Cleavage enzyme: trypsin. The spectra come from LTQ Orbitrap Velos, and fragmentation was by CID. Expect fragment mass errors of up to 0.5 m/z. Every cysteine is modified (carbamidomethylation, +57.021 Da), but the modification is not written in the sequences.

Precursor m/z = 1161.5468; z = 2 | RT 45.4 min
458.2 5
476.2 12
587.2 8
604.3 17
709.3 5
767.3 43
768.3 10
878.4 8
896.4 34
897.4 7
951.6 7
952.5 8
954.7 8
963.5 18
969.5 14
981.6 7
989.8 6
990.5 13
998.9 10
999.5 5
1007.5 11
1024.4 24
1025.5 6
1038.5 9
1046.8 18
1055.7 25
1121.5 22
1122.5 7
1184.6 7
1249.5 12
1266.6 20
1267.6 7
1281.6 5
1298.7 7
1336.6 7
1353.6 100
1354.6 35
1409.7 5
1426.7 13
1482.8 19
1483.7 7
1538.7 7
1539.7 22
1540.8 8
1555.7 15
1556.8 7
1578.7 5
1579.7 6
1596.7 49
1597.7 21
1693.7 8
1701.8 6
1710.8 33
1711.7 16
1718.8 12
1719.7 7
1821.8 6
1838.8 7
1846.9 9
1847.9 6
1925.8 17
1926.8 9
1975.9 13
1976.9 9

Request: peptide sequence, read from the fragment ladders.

Precursor record: m/z 1161.5468 | charge 2+ | neutral mass 2321.079 Da.

In the y series, reading runs from the C-terminus and begins at water plus a proton (19.018):
y? 476.2: +457.2 = a gap of unknown composition
y? 604.3: +128.1 = K/Q
y? 767.3: +163.0 = Y
y? 896.4: +129.1 = E
y? 1024.4: +128.0 = K/Q
y? 1266.6: +242.2 = perhaps E + L/I, or K/Q + N (order unknown)
y? 1353.6: +87.0 = S
y? 1482.8: +129.2 = E
y? 1539.7: +56.9 = G
y? 1596.7: +57.0 = G
y? 1710.8: +114.1 = N
y? 1838.8: +128.0 = K/Q
y? 1925.8: +87.0 = S
Gap from the last y ion to MH+: 396.3 = a gap of unknown composition

We read the b series from the N-terminus, starting from a proton (1.007):
b? 969.5: +968.5 = a gap of unknown composition
b? 1184.6: +215.1 = perhaps K/Q + S, or N + T (order unknown)
b? 1298.7: +114.1 = N
b? 1426.7: +128.0 = K/Q
b? 1555.7: +129.0 = E
b? 1718.8: +163.1 = Y
b? 1846.9: +128.1 = K/Q
b? 1975.9: +129.0 = E
Remaining mass between the last b ion and MH+ - H2O: 328.2 = a gap of unknown composition

Between the cleavages of b 1184.6 and y 1266.6, by the precursor mass: 128.1 = K/Q

Sequence with mass gaps: {396.3}S(K/Q)NGGES(K/Q)N(K/Q)EY(K/Q)E{328.2}.

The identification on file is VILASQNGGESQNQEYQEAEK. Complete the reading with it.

The gap of 396.3 is VILA, calculated 396.274.
The gap of 328.2 is AEK, calculated 328.175.
Total: 2321.077 Da calculated, 2321.079 Da from the precursor.

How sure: very high
Peak identities: y4-H2O = 458.2, y4 = 476.2, y5-NH3 = 587.2, y5 = 604.3, b7-NH3 = 709.3, y6 = 767.3, y6 iso1 = 768.3, y7-H2O = 878.4, y7 = 896.4, y7 iso1 = 897.4, b10-H2O = 951.6, b10-NH3 = 952.5, y17²⁺ = 963.5, b10 = 969.5, y18²⁺ = 998.9, y8-NH3 = 1007.5, y8 = 1024.4, y8 iso1 = 1025.5, b11-H2O = 1038.5, y19²⁺ = 1055.7, y9-NH3 = 1121.5, y9-NH3 iso1 = 1122.5, b12 = 1184.6, y10-NH3 = 1249.5, y10 = 1266.6, y10 iso1 = 1267.6, b13-NH3 = 1281.6, b13 = 1298.7, y11-NH3 = 1336.6, y11 = 1353.6, y11 iso1 = 1354.6, b14-NH3 = 1409.7, b14 = 1426.7, y12 = 1482.8, y12 iso1 = 1483.7, b15-NH3 = 1538.7, y13 = 1539.7, y13 iso1 = 1540.8, b15 = 1555.7, b15 iso1 = 1556.8, y14-H2O = 1578.7, y14-NH3 = 1579.7, y14 = 1596.7, y14 iso1 = 1597.7, y15-NH3 = 1693.7, b16-NH3 = 1701.8, y15 = 1710.8, y15 iso1 = 1711.7, b16 = 1718.8, b16 iso1 = 1719.7, y16-NH3 = 1821.8, y16 = 1838.8, b17 = 1846.9, b17 iso1 = 1847.9, y17 = 1925.8, y17 iso1 = 1926.8, b18 = 1975.9, b18 iso1 = 1976.9